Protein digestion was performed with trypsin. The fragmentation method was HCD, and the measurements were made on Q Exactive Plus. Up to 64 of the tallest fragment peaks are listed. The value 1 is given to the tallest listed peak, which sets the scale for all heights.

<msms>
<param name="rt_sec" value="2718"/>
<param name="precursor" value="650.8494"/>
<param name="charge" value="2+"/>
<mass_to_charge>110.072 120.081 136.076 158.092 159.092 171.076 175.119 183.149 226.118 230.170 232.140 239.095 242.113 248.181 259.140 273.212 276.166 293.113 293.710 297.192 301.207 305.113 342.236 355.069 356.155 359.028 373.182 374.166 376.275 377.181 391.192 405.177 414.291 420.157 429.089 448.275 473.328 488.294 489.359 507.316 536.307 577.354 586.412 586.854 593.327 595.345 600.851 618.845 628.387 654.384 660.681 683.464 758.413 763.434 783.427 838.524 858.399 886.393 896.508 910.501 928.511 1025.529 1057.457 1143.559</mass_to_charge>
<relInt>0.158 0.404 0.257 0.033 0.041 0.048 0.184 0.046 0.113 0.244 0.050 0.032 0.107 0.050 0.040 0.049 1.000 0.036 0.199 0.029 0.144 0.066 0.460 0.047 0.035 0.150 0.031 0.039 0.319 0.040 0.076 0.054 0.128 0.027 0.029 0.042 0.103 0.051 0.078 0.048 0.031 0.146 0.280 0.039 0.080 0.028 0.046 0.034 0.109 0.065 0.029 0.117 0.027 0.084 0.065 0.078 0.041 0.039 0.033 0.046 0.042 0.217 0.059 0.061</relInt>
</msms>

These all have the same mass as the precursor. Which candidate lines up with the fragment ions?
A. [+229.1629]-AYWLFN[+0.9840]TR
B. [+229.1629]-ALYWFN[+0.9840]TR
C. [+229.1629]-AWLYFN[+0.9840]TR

It is B, [+229.1629]-ALYWFN[+0.9840]TR.

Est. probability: 99%
Peaks accounted for: immonium F at 120.081, immonium Y at 136.076, y(1)-NH3 at 158.092, immonium W at 159.092, y(1) at 175.119, cleaved tag at 230.170, y(2)-NH3 at 259.140, a(1) at 273.212, y(2) at 276.166, b(1) at 301.207, y(3)-H2O at 373.182, y(3)-NH3 at 374.166, y(3) at 391.192, b(2) at 414.291, b(3) at 577.354, b(4) at 763.434, b(5) at 910.501, b(6) at 1025.529